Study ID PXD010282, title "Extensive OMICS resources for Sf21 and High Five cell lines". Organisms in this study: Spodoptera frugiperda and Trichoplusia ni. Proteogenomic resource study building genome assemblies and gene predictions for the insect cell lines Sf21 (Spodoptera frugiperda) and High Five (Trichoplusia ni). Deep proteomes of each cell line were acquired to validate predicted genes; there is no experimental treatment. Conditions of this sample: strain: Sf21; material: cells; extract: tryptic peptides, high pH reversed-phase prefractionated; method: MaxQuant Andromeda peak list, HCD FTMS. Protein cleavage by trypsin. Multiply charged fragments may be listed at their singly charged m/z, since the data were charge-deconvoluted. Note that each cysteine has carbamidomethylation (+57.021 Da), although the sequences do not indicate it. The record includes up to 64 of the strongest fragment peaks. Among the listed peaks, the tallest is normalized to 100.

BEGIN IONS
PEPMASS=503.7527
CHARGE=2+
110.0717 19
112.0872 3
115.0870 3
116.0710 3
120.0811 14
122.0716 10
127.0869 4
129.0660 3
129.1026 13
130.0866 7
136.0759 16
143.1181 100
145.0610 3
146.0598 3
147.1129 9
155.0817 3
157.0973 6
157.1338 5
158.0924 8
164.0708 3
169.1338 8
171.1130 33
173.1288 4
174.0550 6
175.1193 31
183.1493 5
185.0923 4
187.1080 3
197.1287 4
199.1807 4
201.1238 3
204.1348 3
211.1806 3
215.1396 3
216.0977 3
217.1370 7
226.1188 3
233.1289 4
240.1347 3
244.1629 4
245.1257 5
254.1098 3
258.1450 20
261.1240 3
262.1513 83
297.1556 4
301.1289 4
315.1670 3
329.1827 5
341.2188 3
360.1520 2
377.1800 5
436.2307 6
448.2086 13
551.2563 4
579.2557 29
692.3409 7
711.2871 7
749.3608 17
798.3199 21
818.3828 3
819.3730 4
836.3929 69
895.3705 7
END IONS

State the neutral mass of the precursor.
Computed: 1005.491 Da. Method: (m/z − 1.00728) × 2.

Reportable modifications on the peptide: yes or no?
The answer is no.

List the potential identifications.
AVSGLMADSR
Confidence: very high

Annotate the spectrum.
112.0872 imm R-NH3, 143.1181 a2, 145.0610 internal SG, 158.0924 y1-NH3, 171.1130 b2, 175.1193 y1, 187.1080 internal VS, 240.1347 b3-H2O, 245.1257 y2-NH3, 258.1450 b3, 262.1513 y2, 297.1556 b4-H2O, 315.1670 b4, 360.1520 y3-NH3, 377.1800 y3, 579.2557 y5, 692.3409 y6, 749.3608 y7, 818.3828 y8-H2O, 819.3730 y8-NH3, 836.3929 y8